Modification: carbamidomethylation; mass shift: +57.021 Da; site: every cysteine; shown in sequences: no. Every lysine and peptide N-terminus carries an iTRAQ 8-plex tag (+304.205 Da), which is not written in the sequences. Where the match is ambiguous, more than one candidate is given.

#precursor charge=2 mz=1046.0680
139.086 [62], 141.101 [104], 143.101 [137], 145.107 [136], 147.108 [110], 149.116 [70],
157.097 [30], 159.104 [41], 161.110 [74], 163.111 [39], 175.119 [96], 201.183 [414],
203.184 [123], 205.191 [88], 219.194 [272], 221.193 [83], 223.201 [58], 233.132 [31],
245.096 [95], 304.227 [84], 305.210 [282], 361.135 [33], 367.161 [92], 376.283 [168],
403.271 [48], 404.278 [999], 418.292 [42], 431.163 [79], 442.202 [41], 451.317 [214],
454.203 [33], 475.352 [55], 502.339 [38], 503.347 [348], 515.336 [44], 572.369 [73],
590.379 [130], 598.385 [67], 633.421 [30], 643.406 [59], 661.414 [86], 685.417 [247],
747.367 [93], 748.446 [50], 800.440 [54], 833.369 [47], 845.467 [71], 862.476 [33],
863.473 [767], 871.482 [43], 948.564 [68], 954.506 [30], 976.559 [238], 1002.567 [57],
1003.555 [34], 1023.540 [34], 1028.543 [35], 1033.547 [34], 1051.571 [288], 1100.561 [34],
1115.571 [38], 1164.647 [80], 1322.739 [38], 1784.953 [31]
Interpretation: VVSASDIPM[Oxidation]ADSFK (confident)
Molecular formula: C78[13C]14H151N21[15N]2O29S
Precursor mass error: +1.7 ppm
Share of listed intensity explained: 61%
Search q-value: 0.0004
Order taken from the database: P8-M9
Labelled peaks:
404.278	b(1)
863.473	b(6)
503.347	b(2)
1051.571	y(7)-CH4SO
305.210	tag ion
685.417	y(3)
976.559	b(7)
451.317	y(1)
376.283	a(1)
590.379	b(3)
245.096	int. PM[Oxidation]
661.414	b(4)
1164.647	y(8)-CH4SO
572.369	b(3)-H2O
845.467	b(6)-H2O
948.564	a(7)
598.385	y(2)
643.406	b(4)-H2O
475.352	a(2)
800.440	y(4)
748.446	b(5)
871.482	y(5)
1115.571	y(7)
361.135	int. SASD
633.421	a(4)

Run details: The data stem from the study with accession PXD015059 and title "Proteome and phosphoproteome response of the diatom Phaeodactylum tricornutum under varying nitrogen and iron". The sample comes from Phaeodactylum tricornutum. Trypsin digestion, iTRAQ 8-plex labelling, fractionation, IMAC phosphopeptide enrichment for phospho runs, LC-MS/MS on LTQ Orbitrap Velos or Velos Pro. Recorded for this sample: material: cells. Protease for the digest: trypsin. The instrument in this experiment was LTQ Orbitrap Velos.